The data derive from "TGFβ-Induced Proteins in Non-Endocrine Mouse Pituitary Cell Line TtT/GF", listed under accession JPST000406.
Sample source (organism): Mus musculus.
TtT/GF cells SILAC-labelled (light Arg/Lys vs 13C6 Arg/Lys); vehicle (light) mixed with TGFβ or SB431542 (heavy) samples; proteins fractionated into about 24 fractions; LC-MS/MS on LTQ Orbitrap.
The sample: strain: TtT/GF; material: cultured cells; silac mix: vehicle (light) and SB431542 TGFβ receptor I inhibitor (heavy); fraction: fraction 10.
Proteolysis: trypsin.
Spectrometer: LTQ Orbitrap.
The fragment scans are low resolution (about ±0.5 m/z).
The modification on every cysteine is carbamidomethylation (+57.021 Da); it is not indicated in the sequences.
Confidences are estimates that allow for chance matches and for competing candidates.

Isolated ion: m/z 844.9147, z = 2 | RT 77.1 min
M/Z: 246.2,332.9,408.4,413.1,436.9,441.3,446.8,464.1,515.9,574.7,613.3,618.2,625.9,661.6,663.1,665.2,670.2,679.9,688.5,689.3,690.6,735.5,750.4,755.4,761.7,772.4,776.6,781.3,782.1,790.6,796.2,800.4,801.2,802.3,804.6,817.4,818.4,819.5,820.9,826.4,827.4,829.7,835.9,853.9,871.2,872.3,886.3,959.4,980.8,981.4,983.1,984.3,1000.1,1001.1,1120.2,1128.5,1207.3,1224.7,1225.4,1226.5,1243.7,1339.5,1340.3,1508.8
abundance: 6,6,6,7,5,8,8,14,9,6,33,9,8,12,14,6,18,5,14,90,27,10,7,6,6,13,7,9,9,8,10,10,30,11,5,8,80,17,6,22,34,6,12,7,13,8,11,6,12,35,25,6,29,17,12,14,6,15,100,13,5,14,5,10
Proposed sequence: FAMNPFYEPNSPIR(+6.02), almost certain, 99%
Modifications: a heavy SILAC label on R14 | Calculated mass: 1687.8124 Da | Intensity explained: 47% | Bond coverage: 6 of 13
Assigned peaks:
- 464.1: b4
- 613.3: y10 2+
- 670.2: y11 2+
- 689.3: y6
- 800.4: y7-H2O
- 818.4: y7
- 819.5: y7 isotope
- 835.9: p-H2O 2+
- 871.2: b7
- 872.3: b7 isotope
- 981.4: y8
- 1128.5: y9
- 1225.4: y10
- 1226.5: y10 isotope
- 1339.5: y11